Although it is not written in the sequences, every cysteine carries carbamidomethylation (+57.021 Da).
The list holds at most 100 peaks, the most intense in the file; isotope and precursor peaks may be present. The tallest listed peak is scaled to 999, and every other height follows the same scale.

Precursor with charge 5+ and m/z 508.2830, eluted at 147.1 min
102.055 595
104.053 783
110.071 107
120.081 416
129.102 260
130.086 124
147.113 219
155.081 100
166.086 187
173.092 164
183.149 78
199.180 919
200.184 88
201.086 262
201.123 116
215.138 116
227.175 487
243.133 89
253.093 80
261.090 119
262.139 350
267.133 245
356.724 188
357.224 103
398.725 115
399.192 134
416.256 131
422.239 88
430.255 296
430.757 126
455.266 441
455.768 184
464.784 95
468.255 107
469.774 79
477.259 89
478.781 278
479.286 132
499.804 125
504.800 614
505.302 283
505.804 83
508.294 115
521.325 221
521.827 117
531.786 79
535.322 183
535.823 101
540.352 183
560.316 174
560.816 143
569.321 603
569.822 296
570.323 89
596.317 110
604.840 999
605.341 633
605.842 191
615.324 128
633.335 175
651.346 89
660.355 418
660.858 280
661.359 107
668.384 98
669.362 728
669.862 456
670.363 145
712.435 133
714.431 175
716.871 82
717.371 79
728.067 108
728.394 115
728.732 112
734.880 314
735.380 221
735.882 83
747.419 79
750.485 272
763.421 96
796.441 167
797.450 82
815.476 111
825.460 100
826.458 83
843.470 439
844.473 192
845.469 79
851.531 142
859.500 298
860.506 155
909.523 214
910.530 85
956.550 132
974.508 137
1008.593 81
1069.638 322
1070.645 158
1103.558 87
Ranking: {"LLETVRFPLMEAEVLQRLHDK": "99%"}
Mods: none | Chemical formula: C114H189N31O32S | Monoisotopic mass: 2536.3836 Da | Precursor error: -1.9 ppm | Matched intensity: 77% | Bonds covered: 15 of 20 | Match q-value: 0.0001 | Protein match: Kelch-like protein 22 (KLHL22, Q53GT1) | Precursor neutral mass: 2536.379 Da | Order taken from the database: T4-R6, R17-H19
Marked peaks:
- y10^2, 604.84
- a2, 199.18
- M immonium, 104.05
- y11^2, 669.36
- y10^2+i, 605.34
- y8^2, 504.80
- y9^2, 569.32
- E immonium, 102.06
- b2, 227.18
- y11^2+i, 669.86
- y7^2, 455.27
- y11-H2O^2, 660.36
- F immonium, 120.08
- y2, 262.14
- b9, 1069.64
- y12^2, 734.88
- b7, 859.50
- b7^2, 430.26
- y9^2+i, 569.82
- y8^2+i, 505.30
- y11-H2O^2+i, 660.86
- b8^2, 478.78
- internal-EA, 201.09
- y1-H2O, 129.10
- y12^2+i, 735.38
- y1, 147.11
- y7, 909.52
- y10^2+2i, 605.84
- b6^2, 356.72
- y7^2+i, 455.77
- b9^2, 535.32
- y9-H2O^2, 560.32
- y6, 796.44
- internal-EA-CO, 173.09
- b9+i, 1070.65
- b7+i, 860.51
- y11^2+2i, 670.36
- y9-H2O^2+i, 560.82
- b6, 712.44
- b8^2+i, 479.29
- b8, 956.55
- b7^2+i, 430.76
- y1-NH3, 130.09
- internal-ME, 261.09
- internal-TV, 201.12
- internal-LE-CO, 215.14
- y6^2, 398.73
- y18^3, 728.07
- H immonium, 110.07
- y11-H2O^2+2i, 661.36
- internal-TVR, 357.22
- b9^2+i, 535.82
- y5, 668.38
- internal-LE, 243.13
- y9^2+2i, 570.32
- a2+i, 200.18
- y7+i, 910.53
- y8^2+2i, 505.80
- y12^2+2i, 735.88
- y6+i, 797.45
- y8, 1008.59
- internal-HD, 253.09
- b8-H2O^2, 469.77

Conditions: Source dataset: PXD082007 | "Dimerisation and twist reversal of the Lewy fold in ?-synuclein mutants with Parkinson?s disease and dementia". Organism(s): Homo sapiens. The sample: material: brain; extract: sarkosyl-insoluble fraction; method: label-free LC-MS/MS, Q Exactive Plus. Protease used: trypsin. Precursors were fragmented using HCD.